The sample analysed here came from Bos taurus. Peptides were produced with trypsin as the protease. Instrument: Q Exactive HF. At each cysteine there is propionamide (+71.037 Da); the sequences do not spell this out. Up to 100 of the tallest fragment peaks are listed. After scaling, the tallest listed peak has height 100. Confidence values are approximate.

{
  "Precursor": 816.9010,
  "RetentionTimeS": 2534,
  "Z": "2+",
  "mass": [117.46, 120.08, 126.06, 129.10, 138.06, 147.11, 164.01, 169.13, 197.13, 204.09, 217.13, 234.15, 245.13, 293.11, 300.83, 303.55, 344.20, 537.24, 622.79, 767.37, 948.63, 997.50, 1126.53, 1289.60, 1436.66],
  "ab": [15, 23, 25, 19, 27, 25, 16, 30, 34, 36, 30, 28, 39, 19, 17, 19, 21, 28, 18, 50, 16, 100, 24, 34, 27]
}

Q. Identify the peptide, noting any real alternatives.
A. VPFYEPSHAEELSK (99%)

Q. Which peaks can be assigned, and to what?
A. immonium F = 120.08, y1-H2O = 129.10, y1 = 147.11, a2 = 169.13, b2 = 197.13, int PF-CO = 217.13, y2 = 234.15, int PF = 245.13, int YE = 293.11, b3 = 344.20, int PFYE = 537.24, y13^2+ = 767.37, y9 = 997.50, y10 = 1126.53, y11 = 1289.60, y12 = 1436.66

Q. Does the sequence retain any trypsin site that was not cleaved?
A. Count: 0.

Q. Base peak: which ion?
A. mz=997.50; ion=y9; description=the last 9 residues (PSHAEELSK), charge 1+

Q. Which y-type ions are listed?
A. y1, y2, y9, y10, y11, y12 and y13.

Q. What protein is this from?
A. Ectonucleotide pyrophosphatase/phosphodiesterase family member 3 (ENPP3, P15396), residues 544 to 557.